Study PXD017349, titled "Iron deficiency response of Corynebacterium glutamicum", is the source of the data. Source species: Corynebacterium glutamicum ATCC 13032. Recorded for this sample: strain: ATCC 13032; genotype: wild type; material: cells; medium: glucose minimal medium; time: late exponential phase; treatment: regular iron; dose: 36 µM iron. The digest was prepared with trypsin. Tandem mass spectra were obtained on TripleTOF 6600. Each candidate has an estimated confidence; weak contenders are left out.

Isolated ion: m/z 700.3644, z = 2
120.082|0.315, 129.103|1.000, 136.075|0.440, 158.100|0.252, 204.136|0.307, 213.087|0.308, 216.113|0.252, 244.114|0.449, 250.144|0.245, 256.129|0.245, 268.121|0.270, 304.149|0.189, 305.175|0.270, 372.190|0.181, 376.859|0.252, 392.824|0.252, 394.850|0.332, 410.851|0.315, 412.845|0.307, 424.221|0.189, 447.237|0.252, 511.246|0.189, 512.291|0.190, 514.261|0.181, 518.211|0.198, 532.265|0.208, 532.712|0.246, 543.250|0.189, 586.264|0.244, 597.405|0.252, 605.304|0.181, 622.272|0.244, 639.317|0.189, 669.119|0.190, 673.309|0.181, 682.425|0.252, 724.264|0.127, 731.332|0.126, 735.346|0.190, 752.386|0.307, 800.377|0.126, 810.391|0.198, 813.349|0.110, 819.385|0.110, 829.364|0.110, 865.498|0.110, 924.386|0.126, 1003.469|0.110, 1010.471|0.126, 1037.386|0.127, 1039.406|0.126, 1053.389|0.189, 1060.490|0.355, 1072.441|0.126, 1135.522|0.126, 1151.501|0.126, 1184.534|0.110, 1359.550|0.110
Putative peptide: GVSGAYILQSGYGK (probable)
Mods: none | Formula: C63H98N16O20 | Theoretical neutral mass: 1398.7143 Da | Precursor mass error: -0.1 ppm | Share of listed intensity explained: 23% | Cleavages seen: 6 of 13 | Residues whose order the peaks leave open: G1-A5, Y6-I7, G11-Y12, G13-K14
Fragment ions: a2 (129.103) | Y immonium (136.075) | y2 (204.136) | b5 (372.190) | y4 (424.221) | y5 (511.246) | y6-17 (622.272) | y6 (639.317) | y7 (752.386)